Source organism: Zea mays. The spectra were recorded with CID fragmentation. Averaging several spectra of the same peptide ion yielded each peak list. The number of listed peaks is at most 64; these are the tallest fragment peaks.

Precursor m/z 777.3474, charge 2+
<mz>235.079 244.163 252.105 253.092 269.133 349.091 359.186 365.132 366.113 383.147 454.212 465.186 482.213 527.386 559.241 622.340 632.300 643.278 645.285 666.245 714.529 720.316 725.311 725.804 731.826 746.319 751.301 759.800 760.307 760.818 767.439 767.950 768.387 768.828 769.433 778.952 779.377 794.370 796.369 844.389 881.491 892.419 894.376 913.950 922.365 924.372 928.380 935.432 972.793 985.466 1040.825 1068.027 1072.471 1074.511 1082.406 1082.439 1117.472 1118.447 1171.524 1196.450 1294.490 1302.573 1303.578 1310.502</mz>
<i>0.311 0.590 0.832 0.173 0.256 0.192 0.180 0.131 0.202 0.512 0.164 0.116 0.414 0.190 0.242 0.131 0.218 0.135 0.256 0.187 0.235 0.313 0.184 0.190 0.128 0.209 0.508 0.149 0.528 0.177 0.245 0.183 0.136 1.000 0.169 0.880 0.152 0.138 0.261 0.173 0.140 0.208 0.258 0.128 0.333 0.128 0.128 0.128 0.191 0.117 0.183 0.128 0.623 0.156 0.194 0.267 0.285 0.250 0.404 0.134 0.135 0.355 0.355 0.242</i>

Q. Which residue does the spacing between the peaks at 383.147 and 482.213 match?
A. It works out to 99.066, which fits valine (V) (residue mass 99.068).

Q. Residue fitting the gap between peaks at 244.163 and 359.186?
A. The gap equals 115.023 and corresponds to aspartate (D), which has a residue mass of 115.027.

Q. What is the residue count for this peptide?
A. A total of 12 residues.

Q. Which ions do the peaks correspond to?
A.
y2 +PK 244.16
y3 +D 359.19
y5 +C[+57.0215]L 632.30
y8 +YNY 1072.47
y9 +V 1171.52
y10 +M 1302.57
y11++ +H 720.32
b2 +NH 252.11
b3 +M 383.15
b4 +V 482.21
b5 +Y 645.29
b7 +NY 922.37
b8 +C[+57.0215] 1082.41
b10 +LD 1310.50
y10-NH3++ 643.28
b2-NH3 235.08
b3-H2O 365.13
b3-NH3 366.11
b4-NH3 465.19
a4 454.21
a7 894.38
precursor-NH3++ 768.83
y10 13C 1303.58

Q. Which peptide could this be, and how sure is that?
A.
1. NHMVYNYC[+57.0215]LDPK	99%

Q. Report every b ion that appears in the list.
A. b2, b3, b4, b5, b7, b8 and b10.

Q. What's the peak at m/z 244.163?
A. mz=244.163; ion=y2; description=the last 2 residues (PK), charge 1+

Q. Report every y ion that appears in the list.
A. y2, y3, y5, y8, y9, y10 and y11.